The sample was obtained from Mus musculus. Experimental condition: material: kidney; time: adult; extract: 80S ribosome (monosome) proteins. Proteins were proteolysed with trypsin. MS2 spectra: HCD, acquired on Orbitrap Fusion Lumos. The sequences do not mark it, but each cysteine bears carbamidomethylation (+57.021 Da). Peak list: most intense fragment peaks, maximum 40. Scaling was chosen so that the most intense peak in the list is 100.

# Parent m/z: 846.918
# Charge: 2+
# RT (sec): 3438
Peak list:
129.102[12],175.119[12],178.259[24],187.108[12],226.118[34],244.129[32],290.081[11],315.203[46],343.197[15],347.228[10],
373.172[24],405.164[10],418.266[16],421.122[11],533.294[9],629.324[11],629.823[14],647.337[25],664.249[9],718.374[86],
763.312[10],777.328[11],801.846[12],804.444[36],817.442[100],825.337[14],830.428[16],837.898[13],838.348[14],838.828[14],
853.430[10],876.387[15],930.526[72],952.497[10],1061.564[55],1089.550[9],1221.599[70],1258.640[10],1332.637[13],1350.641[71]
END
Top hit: VSGVECMIVANDATVK, probability 0.99
Elemental formula: C70H121N19O25S2
Calculated monoisotopic mass: 1691.8222 Da
Explained intensity: 76%
Bonds covered: 12 of 15
Taxon: Mus musculus
Measured neutral mass: 1691.821 Da
Order not fixed by the main ion series: V1-S2, T14-K16
Explained peaks: y1-H2O 129.102 | b2 187.108 | b3-H2O 226.118 | b3 244.129 | int EC 290.081 | a4 315.203 | b4 343.197 | y3 347.228 | int SGVE 373.172 | int CMI 405.164 | y4 418.266 | int ECM 421.122 | y5 533.294 | y6-H2O 629.324 | y6 647.337 | y7 718.374 | b7 763.312 | y8 817.442 | y9 930.526 | y10 1061.564 | y11 1221.599 | y12-H2O 1332.637 | y12 1350.641